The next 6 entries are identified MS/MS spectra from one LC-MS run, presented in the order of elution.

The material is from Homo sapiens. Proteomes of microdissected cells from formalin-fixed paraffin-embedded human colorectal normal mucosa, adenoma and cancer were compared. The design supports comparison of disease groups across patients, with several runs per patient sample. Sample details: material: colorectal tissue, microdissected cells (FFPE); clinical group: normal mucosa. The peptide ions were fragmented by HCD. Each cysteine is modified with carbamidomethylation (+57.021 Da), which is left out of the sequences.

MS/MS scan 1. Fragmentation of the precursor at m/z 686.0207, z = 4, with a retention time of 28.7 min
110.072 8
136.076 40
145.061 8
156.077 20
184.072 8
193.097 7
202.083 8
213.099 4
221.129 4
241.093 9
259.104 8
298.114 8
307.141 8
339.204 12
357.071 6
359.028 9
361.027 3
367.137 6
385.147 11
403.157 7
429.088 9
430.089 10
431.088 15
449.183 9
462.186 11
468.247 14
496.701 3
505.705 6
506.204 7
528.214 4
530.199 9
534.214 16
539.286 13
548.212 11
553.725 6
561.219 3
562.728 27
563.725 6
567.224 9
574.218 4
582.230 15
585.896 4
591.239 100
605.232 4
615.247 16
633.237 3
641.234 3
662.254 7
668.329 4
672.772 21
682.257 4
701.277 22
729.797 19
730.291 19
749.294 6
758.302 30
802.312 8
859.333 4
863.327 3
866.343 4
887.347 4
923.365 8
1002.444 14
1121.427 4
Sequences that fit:
  GGSGGSYGGGSGSGGGSGGGYGGGSGGGHSGGSGGGH: 0.99
PTMs: none
Monoisotopic mass: 2740.0479 Da
Precursor error: +2.1 ppm
Intensity explained: 69%
From protein: Keratin, type I cytoskeletal 9 (KRT9, P35527)
Organism: Homo sapiens
Peaks accounted for: 591.24 [y16++]; 136.08 [imm(Y)]; 758.30 [y20++]; 562.73 [y15++]; 701.28 [y18++]; 672.77 [y17++]; 156.08 [y1]; 729.80 [y19++]; 615.25 [y8]; 534.21 [y14++]; 582.23 [y16-H2O++]; 385.15 [b6-H2O]; 462.19 [y12++]; 548.21 [b7-H2O]; 241.09 [b4-H2O]; 110.07 [imm(H)]; 145.06 [internal GS]; 202.08 [b3]; 184.07 [b3-H2O]; 298.11 [b5-H2O]; 259.10 [b4]; 923.37 [y12]; 506.20 [y13++ isotope]; 403.16 [b6]; 662.25 [b9-H2O]; 505.71 [y13++]; 749.29 [y20-H2O++]; 553.73 [y15-H2O++]; 605.23 [b8-H2O]; 213.10 [y2]; 528.21 [y7]; 887.35 [y24++]; 1121.43 [b16-H2O]; 866.34 [y11]; 496.70 [y13-H2O++]; 863.33 [b12-H2O]

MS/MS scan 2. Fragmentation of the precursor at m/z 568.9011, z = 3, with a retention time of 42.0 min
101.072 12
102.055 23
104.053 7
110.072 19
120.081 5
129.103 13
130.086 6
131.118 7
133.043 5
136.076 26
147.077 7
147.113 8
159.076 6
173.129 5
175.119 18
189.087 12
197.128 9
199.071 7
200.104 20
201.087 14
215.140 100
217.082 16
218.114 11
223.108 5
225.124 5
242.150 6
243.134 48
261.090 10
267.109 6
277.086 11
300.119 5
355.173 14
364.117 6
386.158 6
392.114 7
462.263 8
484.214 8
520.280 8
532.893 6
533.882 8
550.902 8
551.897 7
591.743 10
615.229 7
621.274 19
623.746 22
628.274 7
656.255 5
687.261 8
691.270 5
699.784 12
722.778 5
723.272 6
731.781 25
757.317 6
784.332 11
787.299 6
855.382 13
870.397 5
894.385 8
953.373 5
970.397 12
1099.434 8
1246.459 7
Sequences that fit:
  LESEM[Oxidation]EDAYHEHQA: 0.99
PTMs: oxidation on M5
Monoisotopic mass: 1703.6733 Da
Precursor error: +4.8 ppm
Intensity explained: 72%
From protein: Splicing factor, proline- and glutamine-rich (SFPQ, P23246)
Organism: Homo sapiens
Peaks accounted for: 215.14 [a2]; 243.13 [b2]; 136.08 [imm(Y)]; 731.78 [y12++]; 102.06 [imm(E)]; 623.75 [y10++]; 200.10 [y2-H2O]; 110.07 [imm(H)]; 621.27 [y5]; 217.08 [internal ES]; 355.17 [y3]; 201.09 [y2-NH3]; 855.38 [y7]; 970.40 [y8]; 101.07 [imm(Q)]; 189.09 [internal ES-CO]; 699.78 [y12-CH4SO++]; 218.11 [y2]; 277.09 [internal EM[Oxidation]]; 784.33 [y6]; 591.74 [y10-CH4SO++]; 1099.43 [y9]; 484.21 [y4]; 615.23 [y10-NH3++]; 104.05 [imm(M)]; 1246.46 [y10]; 392.11 [internal M[Oxidation]ED]; 199.07 [internal ES-H2O]; 723.27 [y12-NH3++]; 364.12 [internal SEM[Oxidation]]; 787.30 [y13-H2O++]; 267.11 [internal HE]; 225.12 [b2-H2O]; 722.78 [y12-H2O++]; 953.37 [y8-NH3]

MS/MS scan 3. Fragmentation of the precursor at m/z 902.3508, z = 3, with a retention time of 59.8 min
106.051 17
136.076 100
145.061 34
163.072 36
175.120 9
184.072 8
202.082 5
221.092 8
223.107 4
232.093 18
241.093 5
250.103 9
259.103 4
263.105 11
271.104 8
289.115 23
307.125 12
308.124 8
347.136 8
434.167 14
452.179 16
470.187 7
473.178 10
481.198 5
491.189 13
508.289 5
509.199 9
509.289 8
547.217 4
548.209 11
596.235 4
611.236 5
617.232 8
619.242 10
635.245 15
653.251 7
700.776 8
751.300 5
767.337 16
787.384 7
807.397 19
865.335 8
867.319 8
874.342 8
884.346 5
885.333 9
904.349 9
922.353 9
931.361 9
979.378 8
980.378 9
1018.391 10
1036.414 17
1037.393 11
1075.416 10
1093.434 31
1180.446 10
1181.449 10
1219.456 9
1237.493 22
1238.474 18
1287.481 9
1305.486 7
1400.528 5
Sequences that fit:
  GSYGSGGSSYGSGGGSYGSGGGGGGHGSYGSGS: 0.99
PTMs: none
Monoisotopic mass: 2704.0294 Da
Precursor error: +0.4 ppm
Intensity explained: 79%
From protein: Keratin, type II cytoskeletal 1 (KRT1, P04264)
Organism: Homo sapiens
Peaks accounted for: 136.08 [imm(Y)]; 163.07 [y2]; 145.06 [b2]; 1093.43 [y14]; 289.12 [y4-H2O]; 1237.49 [y16]; 232.09 [y3-H2O]; 106.05 [y1]; 1036.41 [y13]; 452.18 [b5]; 635.25 [b8-H2O]; 434.17 [b5-H2O]; 491.19 [b6-H2O]; 307.13 [y4]; 548.21 [b7-H2O]; 1037.39 [b26-H2O++]; 1018.39 [y13-H2O]; 1181.45 [y15 isotope]; 1075.42 [y14-H2O]; 1180.45 [y15]; 619.24 [y16++]; 1219.46 [y16-H2O]; 904.35 [y11-H2O]; 980.38 [y12 isotope]; 922.35 [y11]; 509.20 [b6]; 250.10 [y3]; 885.33 [b10-H2O]; 1287.48 [b16-H2O]; 347.14 [b4-H2O]; 865.34 [y10]; 700.78 [y17++]; 979.38 [y12]; 308.12 [b3]; 184.07 [internal GSG-H2O]; 221.09 [internal YG]; 653.25 [b8]; 470.19 [y5]; 1305.49 [b16]; 751.30 [y8]; 202.08 [internal GSG]; 1400.53 [y17]; 481.20 [y12-H2O++]; 259.10 [internal GSGG]; 596.24 [y7-H2O]; 547.22 [y14++]

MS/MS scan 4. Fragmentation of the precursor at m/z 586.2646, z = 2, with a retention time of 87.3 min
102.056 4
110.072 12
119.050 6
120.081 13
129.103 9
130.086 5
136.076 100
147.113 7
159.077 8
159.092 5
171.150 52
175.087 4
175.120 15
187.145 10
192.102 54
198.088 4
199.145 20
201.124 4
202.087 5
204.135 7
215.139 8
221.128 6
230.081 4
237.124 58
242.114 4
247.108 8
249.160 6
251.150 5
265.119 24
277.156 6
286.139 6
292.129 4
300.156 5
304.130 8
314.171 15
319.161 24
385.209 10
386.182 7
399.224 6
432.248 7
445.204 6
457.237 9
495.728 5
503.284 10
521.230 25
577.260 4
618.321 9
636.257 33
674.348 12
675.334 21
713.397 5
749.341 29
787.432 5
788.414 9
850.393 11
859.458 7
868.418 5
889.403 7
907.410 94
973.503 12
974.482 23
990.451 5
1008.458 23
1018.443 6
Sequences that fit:
  YTGTLDCWR: 0.99
PTMs: only the fixed ones
Monoisotopic mass: 1170.5128 Da
Precursor error: +1.6 ppm
Intensity explained: 52%
From protein: ADP/ATP translocase 2 (SLC25A5, P05141)
Organism: Homo sapiens
Peaks accounted for: 136.08 [imm(Y)]; 907.41 [y7]; 237.12 [a2]; 636.26 [y4]; 749.34 [y5]; 521.23 [y3]; 265.12 [b2]; 1008.46 [y8]; 175.12 [y1]; 850.39 [y6]; 187.15 [internal TL-CO]; 247.11 [b2-H2O]; 159.08 [internal TG]; 304.13 [b3-H2O]; 215.14 [internal TL]; 889.40 [y7-H2O]; 445.20 [y7-H2O++]; 990.45 [y8-H2O]; 159.09 [imm(W)]; 495.73 [y8-H2O++]; 577.26 [p-H2O++]

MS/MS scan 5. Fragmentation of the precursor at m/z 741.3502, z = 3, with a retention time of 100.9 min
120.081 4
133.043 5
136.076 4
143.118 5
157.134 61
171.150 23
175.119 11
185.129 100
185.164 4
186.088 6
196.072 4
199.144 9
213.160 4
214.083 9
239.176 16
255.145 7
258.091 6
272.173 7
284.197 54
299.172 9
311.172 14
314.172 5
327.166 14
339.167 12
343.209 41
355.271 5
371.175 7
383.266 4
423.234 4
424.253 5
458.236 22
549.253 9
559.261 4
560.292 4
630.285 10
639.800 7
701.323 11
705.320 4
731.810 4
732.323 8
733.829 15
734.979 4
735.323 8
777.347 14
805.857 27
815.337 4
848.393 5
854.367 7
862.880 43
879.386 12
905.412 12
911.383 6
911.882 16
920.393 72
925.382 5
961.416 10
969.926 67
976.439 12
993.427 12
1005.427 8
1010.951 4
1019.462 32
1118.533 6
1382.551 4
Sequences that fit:
  ALVIDNGSGMCKAGFAGDDAPR: 0.99
PTMs: only the fixed ones
Monoisotopic mass: 2221.0256 Da
Precursor error: +1.4 ppm
Intensity explained: 50%
From protein: Actin, cytoplasmic 2 (ACTG1, P63261)
Organism: Homo sapiens
Peaks accounted for: 185.13 [b2]; 969.93 [y19++]; 157.13 [a2]; 284.20 [b3]; 343.21 [y3]; 1019.46 [y20++]; 458.24 [y4]; 905.41 [y9]; 701.32 [y7]; 175.12 [y1]; 961.42 [y19-NH3++]; 630.29 [y6]; 272.17 [y2]; 255.15 [y2-NH3]; 133.04 [imm(C(cam))]; 848.39 [y8]; 1010.95 [y20-NH3++]; 213.16 [internal LV]; 185.16 [internal LV-CO]; 120.08 [imm(F)]

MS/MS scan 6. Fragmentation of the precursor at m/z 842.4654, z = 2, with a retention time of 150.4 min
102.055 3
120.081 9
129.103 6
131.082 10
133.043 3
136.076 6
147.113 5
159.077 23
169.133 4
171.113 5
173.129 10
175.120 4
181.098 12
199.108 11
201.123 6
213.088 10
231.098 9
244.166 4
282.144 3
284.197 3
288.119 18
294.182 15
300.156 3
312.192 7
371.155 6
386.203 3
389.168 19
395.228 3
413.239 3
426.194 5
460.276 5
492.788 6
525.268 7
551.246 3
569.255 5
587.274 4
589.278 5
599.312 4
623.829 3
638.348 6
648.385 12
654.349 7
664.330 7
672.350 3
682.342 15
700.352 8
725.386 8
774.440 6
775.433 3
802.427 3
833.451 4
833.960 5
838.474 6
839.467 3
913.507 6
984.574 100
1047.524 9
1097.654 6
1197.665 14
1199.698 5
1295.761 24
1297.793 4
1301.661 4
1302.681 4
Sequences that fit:
  SAETPTIPLGSAVEAIK: 0.99
PTMs: none
Monoisotopic mass: 1682.9091 Da
Precursor error: +4.3 ppm
Intensity explained: 68%
From protein: MICOS complex subunit MIC60 (IMMT, Q16891)
Organism: Homo sapiens
Peaks accounted for: 984.57 [y10]; 1295.76 [y13]; 159.08 [b2]; 389.17 [b4]; 288.12 [b3]; 294.18 [internal PTI-H2O]; 682.34 [b7-H2O]; 181.10 [internal TP-H2O]; 648.39 [y13++]; 199.11 [internal TP]; 213.09 [internal ET-H2O]; 131.08 [a2]; 231.10 [internal ET]; 700.35 [b7]; 312.19 [internal PTI]; 371.16 [b4-H2O]; 1097.65 [y11]; 774.44 [y8]; 129.10 [y1-H2O]; 492.79 [y10++]; 569.26 [b6-H2O]; 171.11 [internal LG]; 147.11 [y1]; 460.28 [y4]; 833.96 [p-H2O++ isotope]; 833.45 [p-H2O++]; 587.27 [b6]; 282.14 [internal TPT-H2O]; 300.16 [internal TPT]; 413.24 [internal TPTI]; 102.06 [imm(E)]